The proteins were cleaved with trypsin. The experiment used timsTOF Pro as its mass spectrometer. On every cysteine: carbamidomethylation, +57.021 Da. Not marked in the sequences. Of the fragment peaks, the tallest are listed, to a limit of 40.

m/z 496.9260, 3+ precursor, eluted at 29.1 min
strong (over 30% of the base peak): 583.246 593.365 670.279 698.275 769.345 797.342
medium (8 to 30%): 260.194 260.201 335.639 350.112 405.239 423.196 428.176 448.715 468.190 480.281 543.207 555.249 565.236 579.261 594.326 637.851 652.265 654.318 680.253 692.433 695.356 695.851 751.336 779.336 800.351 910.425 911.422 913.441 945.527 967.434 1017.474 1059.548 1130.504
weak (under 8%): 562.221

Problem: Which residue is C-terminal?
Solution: Lysine, written K.

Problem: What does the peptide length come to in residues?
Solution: The peptide is 13 residues long.

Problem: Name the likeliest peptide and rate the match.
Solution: VDSKDDHVIGYLK
Chance of being right: 0.99

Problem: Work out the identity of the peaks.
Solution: 260.19 [y2] | 448.72 [b8^2+] | 480.28 [y4] | 593.37 [y5] | 594.33 [y10^2+] | 692.43 [y6] | 695.36 [y12^2+] | 695.85 [y12^2+ M+1] | 769.35 [a7] | 779.34 [b7-H2O] | 797.34 [b7] | 1059.55 [y9]

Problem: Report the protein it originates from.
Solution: Alpha-2-macroglobulin-like isoform X2 (LOC109067848, A0A9Q9Y0I3, Cyprinus carpio), residues 1381 to 1393; the same sequence is also encoded elsewhere (other genes: 7).

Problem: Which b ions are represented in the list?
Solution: b7 and b8.

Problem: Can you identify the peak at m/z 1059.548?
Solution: The peak at m/z 1059.548 belongs to y9, i.e. the last 9 residues (DDHVIGYLK), charge 1+.

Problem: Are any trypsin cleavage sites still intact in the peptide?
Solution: Yes: after K4 (1 in all).